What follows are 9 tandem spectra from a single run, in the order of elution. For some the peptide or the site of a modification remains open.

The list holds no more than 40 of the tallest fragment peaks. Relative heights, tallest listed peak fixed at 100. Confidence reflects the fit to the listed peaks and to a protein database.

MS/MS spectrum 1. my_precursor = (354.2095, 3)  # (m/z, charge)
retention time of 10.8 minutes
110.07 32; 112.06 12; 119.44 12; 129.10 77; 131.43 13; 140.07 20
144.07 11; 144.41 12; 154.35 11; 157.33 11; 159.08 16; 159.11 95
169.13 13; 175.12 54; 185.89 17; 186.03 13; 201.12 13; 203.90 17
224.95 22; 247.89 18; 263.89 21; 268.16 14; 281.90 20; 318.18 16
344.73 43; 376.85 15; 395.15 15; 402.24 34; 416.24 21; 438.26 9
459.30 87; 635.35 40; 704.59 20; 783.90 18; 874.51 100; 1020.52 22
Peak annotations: no ion series assigned
Candidate peptides: unassigned

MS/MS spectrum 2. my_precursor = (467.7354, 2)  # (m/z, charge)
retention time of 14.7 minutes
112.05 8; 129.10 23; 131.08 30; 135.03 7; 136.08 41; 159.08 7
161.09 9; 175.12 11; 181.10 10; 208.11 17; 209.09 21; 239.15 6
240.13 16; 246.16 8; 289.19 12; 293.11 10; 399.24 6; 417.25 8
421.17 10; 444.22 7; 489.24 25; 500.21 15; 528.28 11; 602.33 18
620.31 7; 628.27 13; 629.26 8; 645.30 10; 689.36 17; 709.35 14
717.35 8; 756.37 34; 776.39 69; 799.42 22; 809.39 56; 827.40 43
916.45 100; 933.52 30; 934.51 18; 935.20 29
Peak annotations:
175.12,y1
246.16,y2
489.24,y4
602.33,y5
689.36,y6
776.39,y7
159.08,b2
131.08,a2
Candidate peptides:
1. SASSINEAR (very high)

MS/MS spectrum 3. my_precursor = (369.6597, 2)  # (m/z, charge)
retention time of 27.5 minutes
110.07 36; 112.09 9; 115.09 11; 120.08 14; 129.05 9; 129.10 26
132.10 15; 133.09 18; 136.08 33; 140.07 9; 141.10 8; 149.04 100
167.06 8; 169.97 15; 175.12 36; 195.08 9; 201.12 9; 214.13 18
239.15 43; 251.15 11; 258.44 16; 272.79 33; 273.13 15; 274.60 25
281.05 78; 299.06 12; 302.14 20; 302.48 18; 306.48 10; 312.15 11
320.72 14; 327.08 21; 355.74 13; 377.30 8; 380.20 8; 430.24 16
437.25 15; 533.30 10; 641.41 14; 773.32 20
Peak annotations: no ion series assigned
Candidate peptides: unassigned

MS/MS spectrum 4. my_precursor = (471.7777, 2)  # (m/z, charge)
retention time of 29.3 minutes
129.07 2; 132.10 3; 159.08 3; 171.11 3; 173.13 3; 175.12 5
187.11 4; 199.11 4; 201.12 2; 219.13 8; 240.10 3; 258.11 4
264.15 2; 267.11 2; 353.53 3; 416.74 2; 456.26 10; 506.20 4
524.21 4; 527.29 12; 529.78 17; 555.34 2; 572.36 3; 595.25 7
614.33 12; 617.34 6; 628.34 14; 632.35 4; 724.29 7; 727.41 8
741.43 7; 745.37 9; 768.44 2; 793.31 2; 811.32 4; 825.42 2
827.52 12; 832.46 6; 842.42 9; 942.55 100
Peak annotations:
175.12,y1
572.36,y4
827.52,y7
258.11,b3
527.29,b5
264.15,b5++
768.44,b7
555.34,y4-NH3
240.10,b3-H2O
159.08,a2
942.55,parent
Candidate peptides:
1. DAALRQLR (high)
Looks chimeric with: EHDAAAESL, charge 2, m/z 471.71; its peaks: y1 132.10, y2 219.13, b2 267.11, b5 524.21, b6 595.25, b7 724.29, b8 811.32

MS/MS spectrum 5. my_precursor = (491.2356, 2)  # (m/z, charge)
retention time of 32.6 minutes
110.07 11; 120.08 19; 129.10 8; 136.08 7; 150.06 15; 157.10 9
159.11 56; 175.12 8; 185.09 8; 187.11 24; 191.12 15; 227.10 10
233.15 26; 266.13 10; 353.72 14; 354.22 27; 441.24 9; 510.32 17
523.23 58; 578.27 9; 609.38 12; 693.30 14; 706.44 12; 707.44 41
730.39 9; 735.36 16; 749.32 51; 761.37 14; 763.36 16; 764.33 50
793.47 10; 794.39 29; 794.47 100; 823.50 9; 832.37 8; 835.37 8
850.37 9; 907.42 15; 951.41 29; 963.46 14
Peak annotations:
233.15,y2
266.13,b2
523.23,b5
749.32,b7
850.37,b8
441.24,y4-H2O
832.37,b8-H2O
110.07,imm H
Candidate peptides:
1. HQAADPETL (high)
Looks chimeric with: SVSPVVHVR, charge 2, m/z 490.29; its peaks: y1 175.12, b2 187.11, y4 510.32, y5 609.38, y6 706.44, y7 793.47

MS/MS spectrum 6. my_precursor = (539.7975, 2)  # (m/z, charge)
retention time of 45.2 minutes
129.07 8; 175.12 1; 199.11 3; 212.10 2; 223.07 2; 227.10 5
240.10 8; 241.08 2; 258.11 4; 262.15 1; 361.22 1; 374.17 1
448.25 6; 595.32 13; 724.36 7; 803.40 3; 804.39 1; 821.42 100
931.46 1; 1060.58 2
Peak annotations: no ion series assigned
Candidate peptides: unassigned

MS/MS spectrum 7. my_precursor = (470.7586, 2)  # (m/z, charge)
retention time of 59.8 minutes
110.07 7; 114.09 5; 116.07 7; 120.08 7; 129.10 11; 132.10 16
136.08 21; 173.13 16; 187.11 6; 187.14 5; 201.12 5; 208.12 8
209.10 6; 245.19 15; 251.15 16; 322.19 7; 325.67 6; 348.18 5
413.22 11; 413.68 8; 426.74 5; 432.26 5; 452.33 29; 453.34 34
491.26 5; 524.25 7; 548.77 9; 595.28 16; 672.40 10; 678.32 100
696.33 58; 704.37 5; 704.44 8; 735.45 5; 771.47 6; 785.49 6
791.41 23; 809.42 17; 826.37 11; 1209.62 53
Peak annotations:
132.10,y1
245.19,y2
251.15,b2
595.28,b6
696.33,b7
809.42,b8
114.09,y1-H2O
678.32,b7-H2O
791.41,b8-H2O
110.07,imm H
Candidate peptides:
1. LHTADGTLI (high)

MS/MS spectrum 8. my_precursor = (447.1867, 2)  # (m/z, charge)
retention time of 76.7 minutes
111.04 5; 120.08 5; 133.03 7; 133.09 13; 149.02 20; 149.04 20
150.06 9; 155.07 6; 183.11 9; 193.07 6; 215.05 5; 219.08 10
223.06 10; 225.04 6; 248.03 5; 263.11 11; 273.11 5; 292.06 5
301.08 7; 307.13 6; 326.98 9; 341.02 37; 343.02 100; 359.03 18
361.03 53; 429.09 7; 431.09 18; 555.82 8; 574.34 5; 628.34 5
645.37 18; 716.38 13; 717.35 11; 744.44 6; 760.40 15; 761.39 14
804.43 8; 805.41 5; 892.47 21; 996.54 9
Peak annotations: no ion series assigned
Candidate peptides: none found

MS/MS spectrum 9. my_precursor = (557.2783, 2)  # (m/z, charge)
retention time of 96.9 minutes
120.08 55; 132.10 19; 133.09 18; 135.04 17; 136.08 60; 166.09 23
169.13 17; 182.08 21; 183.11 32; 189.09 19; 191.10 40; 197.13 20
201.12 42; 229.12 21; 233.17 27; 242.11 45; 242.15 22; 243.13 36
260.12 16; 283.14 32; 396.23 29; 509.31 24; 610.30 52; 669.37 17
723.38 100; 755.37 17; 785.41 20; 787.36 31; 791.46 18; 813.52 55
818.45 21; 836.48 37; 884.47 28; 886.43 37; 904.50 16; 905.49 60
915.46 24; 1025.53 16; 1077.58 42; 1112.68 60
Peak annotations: no ion series assigned
Candidate peptides: no reliable match

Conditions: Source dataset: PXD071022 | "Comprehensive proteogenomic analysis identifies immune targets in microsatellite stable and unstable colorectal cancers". The biological source of the sample is Homo sapiens. The sample: material: primary tumor tissue (colon); clinical group: colorectal adenocarcinoma; extract: HLA class I peptides (W6/32 immunoprecipitation). Protease treatment was omitted before the peptides were measured. Recorded on Orbitrap Ascend.